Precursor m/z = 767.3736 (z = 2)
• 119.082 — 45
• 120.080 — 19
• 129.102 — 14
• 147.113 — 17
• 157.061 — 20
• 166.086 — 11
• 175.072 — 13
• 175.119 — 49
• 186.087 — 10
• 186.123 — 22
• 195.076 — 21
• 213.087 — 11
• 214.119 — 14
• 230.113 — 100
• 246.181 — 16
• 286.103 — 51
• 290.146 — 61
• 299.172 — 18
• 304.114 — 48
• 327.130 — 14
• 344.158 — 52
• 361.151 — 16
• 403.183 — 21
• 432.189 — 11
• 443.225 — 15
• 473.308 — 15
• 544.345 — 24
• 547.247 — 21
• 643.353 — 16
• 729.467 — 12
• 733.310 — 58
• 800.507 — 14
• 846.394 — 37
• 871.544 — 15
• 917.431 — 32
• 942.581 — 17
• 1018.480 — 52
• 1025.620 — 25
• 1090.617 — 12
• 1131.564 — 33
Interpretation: SSEVLTALGEAADDR
Probability: 0.99
Next best: none
PTMs: none
Formula: C62H104N18O27
Mass error: +0.5 ppm
Share of listed intensity explained: 46%
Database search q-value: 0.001
From protein: U5 small nuclear ribonucleoprotein 200 kDa helicase (LOC118278594, A0A9R0F426)
Protein positions: 296-310
Measured neutral mass: 1532.733 Da
Fragment annotation: y2 (290.146) | y7 (733.310) | y10 (1018.480) | b3-H2O (286.103) | y1 (175.119) | b3 (304.114) | y8 (846.394) | y11 (1131.564) | y9 (917.431) | b4 (403.183) | y5 (547.247) | b2-H2O (157.061) | b2 (175.072)

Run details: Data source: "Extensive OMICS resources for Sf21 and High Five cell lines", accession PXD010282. The study's record names Spodoptera frugiperda and Trichoplusia ni. The sample: strain: Sf21; material: cells; extract: tryptic peptides, high pH reversed-phase prefractionated; method: MaxQuant Andromeda peak list, HCD FTMS. The digesting enzyme was trypsin. Peaks come from MaxQuant's processed lists, in which most multiply charged fragments are given as 1+.